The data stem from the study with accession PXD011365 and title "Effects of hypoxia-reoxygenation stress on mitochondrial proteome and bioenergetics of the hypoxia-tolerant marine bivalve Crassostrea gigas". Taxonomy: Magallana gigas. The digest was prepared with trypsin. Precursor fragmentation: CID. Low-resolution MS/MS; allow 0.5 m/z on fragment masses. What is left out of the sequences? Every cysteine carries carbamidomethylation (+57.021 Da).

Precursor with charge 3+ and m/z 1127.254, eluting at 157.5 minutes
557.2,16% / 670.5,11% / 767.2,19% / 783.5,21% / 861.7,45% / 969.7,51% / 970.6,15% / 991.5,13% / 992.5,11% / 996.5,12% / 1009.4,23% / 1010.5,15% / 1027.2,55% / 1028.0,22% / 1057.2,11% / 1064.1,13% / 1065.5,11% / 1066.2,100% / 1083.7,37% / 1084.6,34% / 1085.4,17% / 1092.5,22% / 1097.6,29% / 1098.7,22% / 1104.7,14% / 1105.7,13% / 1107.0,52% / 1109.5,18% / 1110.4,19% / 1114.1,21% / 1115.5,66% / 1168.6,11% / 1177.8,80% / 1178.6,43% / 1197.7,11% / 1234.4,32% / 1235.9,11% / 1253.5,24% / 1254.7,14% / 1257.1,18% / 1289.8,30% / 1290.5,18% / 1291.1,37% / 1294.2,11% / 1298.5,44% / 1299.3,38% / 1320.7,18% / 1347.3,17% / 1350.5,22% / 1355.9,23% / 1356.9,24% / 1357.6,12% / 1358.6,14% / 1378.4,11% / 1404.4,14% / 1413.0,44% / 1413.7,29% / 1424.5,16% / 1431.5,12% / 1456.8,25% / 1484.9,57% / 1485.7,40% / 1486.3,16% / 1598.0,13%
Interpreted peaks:
ion	m/z
y22++	1177.8
y28++	1484.9
y19++	1027.2
y18++	969.7
y16++	861.7
y26++	1413.0
y24++	1298.5
y20++	1083.7
y23++	1234.4
y10	1097.6
y12	1253.5
b10-NH3	1009.4
y25++ or b26++	1355.9
b21++	1092.5
y10 M+1	1098.7
y7	783.5
b8-H2O	767.2
b11-NH3	1110.4
b11-H2O	1109.5
y5	557.2
b10-NH3 M+1	1010.5
y12 M+1	1254.7
b20++	1064.1
y30++	1598.0
y9	996.5
y6	670.5
Peptide call: QGPEGSNDQITSLDTDRLAQGVTNVLLAITPR, 0.99
Monoisotopic mass: 3378.7379 Da; Bonds covered: 17 of 31; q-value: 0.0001; Stretches of unproven order: Q1-G2, P3-E4, G5-S6, N7-D8, T11-S12, T15-D16, R17-Q20, N24-V25, A28-R32